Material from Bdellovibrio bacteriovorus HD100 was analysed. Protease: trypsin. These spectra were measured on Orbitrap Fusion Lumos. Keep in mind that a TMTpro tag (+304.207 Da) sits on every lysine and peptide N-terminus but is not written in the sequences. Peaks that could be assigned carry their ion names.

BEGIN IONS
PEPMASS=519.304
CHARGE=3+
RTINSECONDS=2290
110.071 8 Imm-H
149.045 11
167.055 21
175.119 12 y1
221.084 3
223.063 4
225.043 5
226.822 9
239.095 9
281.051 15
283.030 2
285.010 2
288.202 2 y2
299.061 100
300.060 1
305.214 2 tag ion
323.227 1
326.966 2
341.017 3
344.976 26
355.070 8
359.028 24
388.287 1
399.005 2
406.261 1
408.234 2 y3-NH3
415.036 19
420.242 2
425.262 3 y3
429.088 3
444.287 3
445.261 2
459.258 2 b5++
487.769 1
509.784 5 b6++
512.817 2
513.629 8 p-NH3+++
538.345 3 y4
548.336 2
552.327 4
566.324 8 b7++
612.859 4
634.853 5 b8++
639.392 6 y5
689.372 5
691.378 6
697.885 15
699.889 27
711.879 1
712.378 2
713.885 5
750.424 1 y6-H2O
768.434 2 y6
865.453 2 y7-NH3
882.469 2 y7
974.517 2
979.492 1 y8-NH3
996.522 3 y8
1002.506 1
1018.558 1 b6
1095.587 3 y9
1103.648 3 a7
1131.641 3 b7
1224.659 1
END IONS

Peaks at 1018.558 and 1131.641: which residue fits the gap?
Measured gap 113.083 versus residue mass 113.084: a match to leucine or isoleucine (L/I).

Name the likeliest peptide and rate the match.
- RVNNETLHLR, probability 99%

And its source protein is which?
Uncharacterized protein (Bd3701, Q6MH57), residues 95 to 104.

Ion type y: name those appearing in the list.
y1, y2, y3, y4, y5, y6, y7, y8 and y9.

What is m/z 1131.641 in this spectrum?
Ion b7 is the peak at m/z 1131.641: the first 7 residues (RVNNETL), charge 1+.